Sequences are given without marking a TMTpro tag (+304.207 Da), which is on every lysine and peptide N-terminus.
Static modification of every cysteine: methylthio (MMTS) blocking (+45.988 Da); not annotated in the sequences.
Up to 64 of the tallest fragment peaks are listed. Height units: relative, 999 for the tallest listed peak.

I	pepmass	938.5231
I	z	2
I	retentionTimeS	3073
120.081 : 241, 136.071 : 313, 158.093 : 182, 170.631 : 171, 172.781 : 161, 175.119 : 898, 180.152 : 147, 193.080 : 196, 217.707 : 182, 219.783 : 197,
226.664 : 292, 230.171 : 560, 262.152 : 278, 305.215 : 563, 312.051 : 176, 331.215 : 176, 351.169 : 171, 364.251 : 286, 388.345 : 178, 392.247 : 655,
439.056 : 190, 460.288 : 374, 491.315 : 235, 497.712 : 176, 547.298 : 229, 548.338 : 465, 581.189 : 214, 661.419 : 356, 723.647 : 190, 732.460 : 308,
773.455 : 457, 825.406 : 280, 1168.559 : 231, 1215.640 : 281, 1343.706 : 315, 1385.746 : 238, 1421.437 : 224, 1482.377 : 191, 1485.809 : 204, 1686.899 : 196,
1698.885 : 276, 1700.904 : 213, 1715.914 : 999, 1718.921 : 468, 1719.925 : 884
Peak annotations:
175.119  y1 +R
262.152  y2 +S
460.288  y4 +VV
773.455  y7 +LAE
1215.640  y11
1385.746  y13 +GL
392.247  b1 +S
491.315  b2 +V
548.338  b3 +G
661.419  b4 +L
732.460  b5 +A
158.093  y1-17
364.251  a1
305.215  tag ion
Proposed sequence: SVGLANQELAEVVSR
Chance of being right: 0.99
Modifications: only the fixed ones
Formula: C74[13C]7H139N21[15N]2O27
Mass error: -3.7 ppm
Bonds covered: 9 of 14
Protein: Arginase-2, mitochondrial (ARG2, P78540)
Organism: Homo sapiens
Precursor neutral mass: 1875.032 Da

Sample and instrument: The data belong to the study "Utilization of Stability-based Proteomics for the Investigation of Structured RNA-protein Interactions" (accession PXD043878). Species sampled: Homo sapiens. Protein cleavage by trypsin. Acquisition details: instrument Orbitrap Exploris 480, fragmentation HCD.